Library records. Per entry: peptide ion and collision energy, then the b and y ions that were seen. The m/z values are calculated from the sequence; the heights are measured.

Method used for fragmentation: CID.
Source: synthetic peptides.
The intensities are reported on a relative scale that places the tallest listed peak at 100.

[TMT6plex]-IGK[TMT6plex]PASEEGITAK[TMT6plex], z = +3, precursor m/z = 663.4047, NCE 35
'343.254': 19 "b1"
'359.737': 6 "y5++"
'376.276': 34 "y1"
'379.270': 26 "b3++"
'400.276': 6 "b2"
'427.797': 2 "b4++"
'447.313': 43 "y2"
'463.315': 32 "b5++"
'506.831': 15 "b6++"
'548.361': 100 "y3"
'571.353': 89 "b7++"
'616.340': 4 "y10++"
'635.874': 77 "b8++"
'718.466': 68 "y5"
'720.927': 94 "b10++"
'757.534': 19 "b3"
'771.451': 47 "b11++"
'794.969': 9 "y11++"
'806.969': 13 "b12++"
'823.480': 100 "y12++"
'847.509': 32 "y6"
'925.624': 2 "b5"
'976.551': 9 "y7"
'1063.583': 13 "y8"
'1134.620': 2 "y9"
'1141.698': 2 "b7"
'1231.673': 30 "y10"
'1270.741': 4 "b8"
'1440.846': 2 "b10"

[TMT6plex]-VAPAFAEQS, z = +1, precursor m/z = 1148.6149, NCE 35
'329.239': 6 "b1"
'400.276': 26 "b2"
'497.328': 2 "b3"
'568.366': 20 "b4"
'581.257': 3 "y5"
'715.434': 43 "b5"
'749.346': 26 "y7"
'786.471': 35 "b6"
'820.384': 28 "y8"
'915.514': 61 "b7"
'1043.572': 100 "b8"

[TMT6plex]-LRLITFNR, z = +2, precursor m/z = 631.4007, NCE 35
'289.162': 3 "y2"
'343.254': 13 "b1"
'363.265': 3 "b4++"
'413.789': 3 "b5++"
'436.230': 8 "y3"
'460.277': 10 "y7++"
'487.323': 8 "b6++"
'499.355': 28 "b2"
'537.278': 15 "y4"
'544.345': 83 "b7++"
'612.439': 17 "b3"
'650.362': 15 "y5"
'725.523': 12 "b4"
'763.446': 52 "y6"
'826.571': 5 "b5"
'919.547': 7 "y7"
'973.640': 17 "b6"
'1087.682': 100 "b7"

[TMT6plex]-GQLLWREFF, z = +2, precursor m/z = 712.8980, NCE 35
'287.192': 13 "b1"
'313.155': 13 "y2"
'415.250': 27 "b2"
'492.303': 80 "b6++"
'528.334': 40 "b3"
'556.824': 100 "b7++"
'598.298': 20 "y4"
'630.359': 60 "b8++"
'641.418': 100 "b4"
'784.378': 33 "y5"
'827.498': 33 "b5"
'897.462': 27 "y6"
'1010.546': 27 "y7"
'1138.604': 7 "y8"

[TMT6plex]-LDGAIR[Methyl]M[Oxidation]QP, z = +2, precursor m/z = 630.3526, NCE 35
'343.254': 12 "b1"
'373.205': 2 "y6++"
'391.165': 2 "y3"
'435.274': 9 "b6++"
'458.281': 100 "b2"
'459.229': 17 "y8++"
'508.792': 12 "b7++"
'515.303': 4 "b3"
'561.281': 6 "y4"
'572.821': 34 "b8++"
'586.340': 13 "b4"
'674.365': 2 "y5"
'699.424': 21 "b5"
'745.403': 2 "y6"
'802.424': 69 "y7"
'869.541': 4 "b6"
'917.451': 17 "y8"

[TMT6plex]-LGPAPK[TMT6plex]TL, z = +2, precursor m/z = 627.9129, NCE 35
'343.254': 51 "b1"
'344.234': 9 "y4++"
'400.276': 38 "b2"
'456.789': 1 "y7++"
'497.328': 9 "b3"
'511.842': 39 "b6++"
'562.366': 38 "b7++"
'568.366': 31 "b4"
'590.407': 4 "y3"
'687.460': 69 "y4"
'758.497': 8 "y5"
'855.550': 47 "y6"
'912.572': 100 "y7"

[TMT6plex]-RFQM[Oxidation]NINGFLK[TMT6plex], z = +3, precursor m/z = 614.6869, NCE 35
'376.276': 100 "y1"
'461.742': 50 "b5++"
'489.360': 75 "y2"
'518.284': 50 "b6++"
'575.305': 75 "b7++"
'603.816': 75 "b8++"
'636.428': 25 "y3"
'677.350': 50 "b9++"
'693.450': 75 "y4"
'807.493': 100 "y5"
'808.434': 25 "b4"

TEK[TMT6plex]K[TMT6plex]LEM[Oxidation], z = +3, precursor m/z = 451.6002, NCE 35
'166.053': 11 "y1"
'231.098': 3 "b2"
'295.096': 11 "y2"
'383.223': 3 "y4++"
'408.180': 5 "y3"
'473.310': 16 "b4++"
'529.852': 64 "b5++"
'561.852': 14 "y5++"
'588.355': 4 "b3"
'594.374': 100 "b6++"
'765.438': 1 "y4"

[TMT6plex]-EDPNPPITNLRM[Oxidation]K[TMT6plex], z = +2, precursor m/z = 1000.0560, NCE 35
'359.213': 5 "b1"
'376.276': 3 "y1"
'474.240': 62 "b2"
'523.311': 1 "y2"
'560.839': 1 "y7++"
'657.892': 14 "y9++"
'679.412': 1 "y3"
'685.335': 11 "b4"
'763.440': 100 "y11++"
'782.388': 2 "b5"
'812.422': 2 "b12++"
'820.953': 9 "y12++"
'879.441': 1 "b6"
'906.539': 2 "y5"
'1007.587': 1 "y6"
'1093.573': 2 "b8"
'1217.724': 2 "y8"
'1314.776': 13 "y9"
'1320.700': 1 "b10"
'1476.801': 2 "b11"
'1525.872': 49 "y11"
'1623.836': 4 "b12"
'1640.899': 2 "y12"

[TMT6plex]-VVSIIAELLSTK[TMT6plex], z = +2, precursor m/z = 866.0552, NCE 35
'329.239': 32 "b1"
'376.276': 41 "y1"
'428.307': 21 "b2"
'477.323': 28 "y2"
'495.805': 2 "y7++"
'515.339': 29 "b3"
'564.355': 89 "y3"
'608.889': 2 "y9++"
'628.423': 49 "b4"
'677.440': 100 "y4"
'701.940': 5 "y11++"
'741.507': 74 "b5"
'790.524': 53 "y5"
'812.544': 47 "b6"
'919.566': 45 "y6"
'941.587': 66 "b7"
'990.603': 74 "y7"
'1054.671': 84 "b8"
'1103.687': 59 "y8"
'1167.755': 56 "b9"
'1216.771': 17 "y9"
'1254.787': 10 "b10"
'1303.803': 43 "y10"
'1355.835': 9 "b11"
'1402.872': 42 "y11"

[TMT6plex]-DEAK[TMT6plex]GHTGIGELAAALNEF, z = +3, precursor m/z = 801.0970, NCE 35
'345.197': 5 "b1"
'409.172': 5 "y3"
'548.811': 10 "b6++"
'599.335': 2 "b7++"
'627.846': 88 "b8++"
'664.330': 2 "y6"
'684.388': 21 "b9++"
'712.899': 7 "b10++"
'735.367': 2 "y7"
'777.420': 21 "b11++"
'833.962': 33 "b12++"
'848.451': 29 "y8"
'869.480': 57 "b13++"
'904.999': 64 "b14++"
'940.518': 100 "b15++"
'997.060': 74 "b16++"
'1029.047': 2 "y18++"
'1054.081': 31 "b17++"
'1118.602': 7 "b18++"

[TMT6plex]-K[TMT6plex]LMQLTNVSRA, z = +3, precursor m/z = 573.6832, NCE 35
'294.218': 43 "b1++"
'333.188': 7 "y3"
'350.760': 64 "b2++"
'416.280': 71 "b3++"
'432.257': 14 "y4"
'480.309': 100 "b4++"
'536.851': 86 "b5++"
'546.299': 29 "y5"
'587.428': 43 "b1"
'644.397': 100 "b7++"
'647.347': 57 "y6"
'693.931': 43 "b8++"
'700.512': 7 "b2"
'737.447': 57 "b9++"
'760.431': 50 "y7"
'831.553': 7 "b3"
'888.490': 43 "y8"
'1019.530': 21 "y9"
'1132.614': 14 "y10"

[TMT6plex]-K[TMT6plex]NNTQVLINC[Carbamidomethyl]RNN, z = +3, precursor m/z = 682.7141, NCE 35
'294.218': 3 "b1++"
'351.239': 4 "b2++"
'403.205': 2 "y3"
'408.261': 13 "b3++"
'458.784': 15 "b4++"
'501.761': 1 "y8++"
'522.814': 64 "b5++"
'563.235': 7 "y4"
'572.348': 58 "b6++"
'587.428': 4 "b1"
'616.314': 3 "y10++"
'628.890': 100 "b7++"
'673.336': 2 "y11++"
'685.432': 6 "b8++"
'701.471': 2 "b2"
'742.453': 19 "b9++"
'790.362': 19 "y6"
'815.514': 4 "b3"
'822.469': 5 "b10++"
'900.519': 6 "b11++"
'903.447': 23 "y7"
'916.562': 3 "b4"
'1002.515': 11 "y8"
'1044.620': 3 "b5"
'1130.573': 4 "y9"
'1143.689': 2 "b6"
'1231.621': 2 "y10"